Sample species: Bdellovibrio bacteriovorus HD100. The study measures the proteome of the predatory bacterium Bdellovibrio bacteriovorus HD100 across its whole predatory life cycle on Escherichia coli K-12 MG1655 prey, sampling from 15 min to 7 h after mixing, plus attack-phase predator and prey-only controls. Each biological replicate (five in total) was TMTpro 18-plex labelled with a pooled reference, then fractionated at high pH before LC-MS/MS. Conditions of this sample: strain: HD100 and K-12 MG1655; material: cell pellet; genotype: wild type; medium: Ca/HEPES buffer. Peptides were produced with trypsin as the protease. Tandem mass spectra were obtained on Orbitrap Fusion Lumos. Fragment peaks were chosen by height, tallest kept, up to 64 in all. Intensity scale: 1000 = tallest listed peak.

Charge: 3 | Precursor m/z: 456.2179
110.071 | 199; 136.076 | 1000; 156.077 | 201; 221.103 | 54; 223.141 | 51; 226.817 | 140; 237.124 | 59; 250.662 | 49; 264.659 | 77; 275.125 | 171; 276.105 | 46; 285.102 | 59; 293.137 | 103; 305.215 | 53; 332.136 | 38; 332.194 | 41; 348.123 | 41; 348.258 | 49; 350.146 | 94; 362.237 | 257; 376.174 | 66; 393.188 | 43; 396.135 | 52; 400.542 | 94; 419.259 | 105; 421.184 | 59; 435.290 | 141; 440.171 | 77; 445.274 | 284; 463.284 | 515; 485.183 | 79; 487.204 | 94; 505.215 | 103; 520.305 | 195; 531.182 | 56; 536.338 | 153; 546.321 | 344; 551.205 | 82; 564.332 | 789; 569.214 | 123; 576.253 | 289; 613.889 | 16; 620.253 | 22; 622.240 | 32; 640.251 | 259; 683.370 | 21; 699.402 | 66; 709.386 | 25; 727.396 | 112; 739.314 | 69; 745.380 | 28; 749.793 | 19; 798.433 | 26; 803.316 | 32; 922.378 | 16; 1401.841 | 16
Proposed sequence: (tmtpro)-GTTYAEM(ox)HH
Conf.: secure, 99%
Also possible: none found
Modifications: a TMTpro tag on the N-terminus and oxidation on M7
Chemical formula: C52[13C]7H88N14[15N]2O19S
Calculated mass: 1365.6308 Da
Error: +0.8 ppm
Explained intensity: 80%
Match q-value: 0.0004
Source protein: NADH-quinone oxidoreductase subunit F (nuoF, Q6MIR7)
Residues: 422-430
Residues the ladder does not order: none
Marked peaks:
- y1+, 156.077
- y2+, 293.137
- y3+, 440.171
- y4+, 569.214
- y5+, 640.251
- y6+, 803.316
- b1+, 362.237
- b2+, 463.284
- b3+, 564.332
- b4+, 727.396
- b5+, 798.433
- y2-H2O+, 275.125
- y3-CH4SO+, 376.174
- y4-CH4SO+, 505.215
- y4-H2O+, 551.205
- y4-H2O++, 276.105
- y5-CH4SO+, 576.253
- y5-H2O+, 622.240
- y6-CH4SO+, 739.314
- b2-H2O+, 445.274
- b3-H2O+, 546.321
- b4-H2O+, 709.386
- a2+, 435.290
- a3+, 536.338
- a4+, 699.402
- internal M(ox)H, 285.102
- internal AEM(ox), 348.123
- internal AEM(ox)H, 485.183
- H immonium, 110.071
- Y immonium, 136.076
- intact tag, 305.215